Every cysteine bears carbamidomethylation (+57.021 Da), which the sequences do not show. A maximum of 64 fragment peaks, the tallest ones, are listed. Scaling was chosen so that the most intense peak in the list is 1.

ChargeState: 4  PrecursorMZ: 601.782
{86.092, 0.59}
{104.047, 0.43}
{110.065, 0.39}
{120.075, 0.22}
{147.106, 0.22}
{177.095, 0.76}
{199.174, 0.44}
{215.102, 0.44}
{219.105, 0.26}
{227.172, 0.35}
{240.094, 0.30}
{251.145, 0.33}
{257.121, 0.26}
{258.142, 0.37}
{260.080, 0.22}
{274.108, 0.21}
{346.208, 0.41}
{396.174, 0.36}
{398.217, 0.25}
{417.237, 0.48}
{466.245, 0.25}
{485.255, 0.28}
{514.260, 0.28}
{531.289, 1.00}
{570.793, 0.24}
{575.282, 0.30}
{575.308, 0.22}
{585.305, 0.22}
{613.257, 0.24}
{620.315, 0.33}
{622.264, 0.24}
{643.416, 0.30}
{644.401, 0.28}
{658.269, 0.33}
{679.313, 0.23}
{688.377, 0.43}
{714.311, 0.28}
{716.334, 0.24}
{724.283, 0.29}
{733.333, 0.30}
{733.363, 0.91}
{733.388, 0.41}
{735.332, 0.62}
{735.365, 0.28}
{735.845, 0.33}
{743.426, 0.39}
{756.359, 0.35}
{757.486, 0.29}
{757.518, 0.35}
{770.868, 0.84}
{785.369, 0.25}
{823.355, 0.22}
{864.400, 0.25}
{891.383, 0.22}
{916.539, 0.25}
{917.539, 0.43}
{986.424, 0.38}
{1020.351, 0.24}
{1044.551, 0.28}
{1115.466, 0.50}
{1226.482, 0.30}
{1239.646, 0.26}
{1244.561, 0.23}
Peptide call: ILQEYVEHQVDDAMMANAAQK, probability 0.90
Molecular formula: C102H162N28O35S2; Theoretical neutral mass: 2403.1199 Da; Bond coverage: 7 of 20; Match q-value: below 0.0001; Source protein: Asparagine synthetase [glutamine-hydrolyzing] (ASNS, P08243); Location: 484-504; Taxon: Homo sapiens; Observed mass: 2403.099 Da
Matched peaks:
mz,ion
531.289,y5
733.363,y7
770.868,b13^2
346.208,y3
258.142,y2-NH3
227.172,b2
620.315,b10^2
514.260,y5-NH3
1239.646,b10
864.400,y8
570.793,b9^2
716.334,y7-NH3
585.305,y6-NH3

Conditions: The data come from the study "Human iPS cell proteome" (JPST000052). Source organism: Homo sapiens. Proteome profiling of a human induced pluripotent stem cell line by one-shot nano LC-MS/MS using meter-scale monolithic silica capillary columns. The study assesses the depth and speed of single-run proteome analysis rather than comparing biological conditions. Conditions of this sample: strain: 201B7 (induced pluripotent stem cell line); material: cells. Enzyme: trypsin. Tandem mass spectra were obtained on TripleTOF 5600.